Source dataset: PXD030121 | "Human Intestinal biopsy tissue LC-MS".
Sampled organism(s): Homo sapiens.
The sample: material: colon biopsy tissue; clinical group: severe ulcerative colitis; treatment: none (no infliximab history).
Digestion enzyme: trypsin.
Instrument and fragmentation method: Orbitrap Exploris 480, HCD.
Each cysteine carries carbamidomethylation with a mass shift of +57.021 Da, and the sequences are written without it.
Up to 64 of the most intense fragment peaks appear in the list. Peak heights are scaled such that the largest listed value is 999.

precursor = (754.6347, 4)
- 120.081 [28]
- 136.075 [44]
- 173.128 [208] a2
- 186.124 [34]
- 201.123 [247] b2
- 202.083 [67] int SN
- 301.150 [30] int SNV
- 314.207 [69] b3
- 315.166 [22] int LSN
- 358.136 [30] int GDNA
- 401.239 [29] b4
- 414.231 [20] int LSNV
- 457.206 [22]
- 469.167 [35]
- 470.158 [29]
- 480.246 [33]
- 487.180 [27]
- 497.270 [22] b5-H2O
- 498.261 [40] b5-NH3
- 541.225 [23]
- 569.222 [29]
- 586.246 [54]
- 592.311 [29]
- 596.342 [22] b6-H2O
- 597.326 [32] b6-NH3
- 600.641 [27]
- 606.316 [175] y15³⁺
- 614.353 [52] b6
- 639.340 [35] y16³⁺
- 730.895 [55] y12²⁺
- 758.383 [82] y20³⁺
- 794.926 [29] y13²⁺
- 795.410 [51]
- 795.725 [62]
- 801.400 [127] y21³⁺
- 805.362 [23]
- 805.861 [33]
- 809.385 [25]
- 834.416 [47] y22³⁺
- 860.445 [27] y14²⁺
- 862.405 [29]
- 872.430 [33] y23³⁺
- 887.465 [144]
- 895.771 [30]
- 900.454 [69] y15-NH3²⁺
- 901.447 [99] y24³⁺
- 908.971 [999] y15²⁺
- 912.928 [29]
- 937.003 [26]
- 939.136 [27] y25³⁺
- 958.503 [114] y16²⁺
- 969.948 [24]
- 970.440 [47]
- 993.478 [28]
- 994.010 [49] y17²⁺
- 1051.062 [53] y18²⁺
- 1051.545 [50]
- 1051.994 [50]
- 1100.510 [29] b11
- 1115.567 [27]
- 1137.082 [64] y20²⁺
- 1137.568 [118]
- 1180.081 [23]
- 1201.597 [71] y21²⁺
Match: SLLSNVEGDNAVPMQHNNRPTQPLK(+43.01)GR
Confidence: more likely than not